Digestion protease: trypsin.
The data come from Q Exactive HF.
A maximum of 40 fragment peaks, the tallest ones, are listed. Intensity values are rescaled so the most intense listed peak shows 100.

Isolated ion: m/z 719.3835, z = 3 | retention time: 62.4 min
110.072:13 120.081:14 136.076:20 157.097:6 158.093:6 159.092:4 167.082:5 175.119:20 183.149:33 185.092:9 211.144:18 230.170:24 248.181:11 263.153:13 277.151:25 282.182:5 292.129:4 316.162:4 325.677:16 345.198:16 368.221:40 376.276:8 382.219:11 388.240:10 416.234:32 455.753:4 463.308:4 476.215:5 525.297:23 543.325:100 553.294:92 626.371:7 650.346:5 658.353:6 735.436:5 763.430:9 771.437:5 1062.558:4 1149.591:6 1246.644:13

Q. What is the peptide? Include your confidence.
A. {"[+229.1629]-DAHPLFPSYQIDPIASR": "99%"}

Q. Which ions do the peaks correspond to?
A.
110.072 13 immonium H
120.081 14 immonium F
136.076 20 immonium Y
157.097 6 internal PS-CO
158.093 6 y1-NH3
159.092 4 ?
167.082 5 internal PS-H2O
175.119 20 y1
183.149 33 internal PL-CO
185.092 9 internal PS
211.144 18 internal PL
230.170 24 cleaved tag
248.181 11 ?
263.153 13 ?
277.151 25 b3^2
282.182 5 internal PIA
292.129 4 internal YQ
316.162 4 y3-NH3
325.677 16 b4^2
345.198 16 b1
368.221 40 ?
376.276 8 ?
382.219 11 b5^2
388.240 10 a2
416.234 32 b2
455.753 4 b6^2
463.308 4 ?
476.215 5 internal PSYQ
525.297 23 a3
543.325 100 y5
553.294 92 b3
626.371 7 ?
650.346 5 b4
658.353 6 y6
735.436 5 a5
763.430 9 b5
771.437 5 y7
1062.558 4 y9
1149.591 6 y10
1246.644 13 y11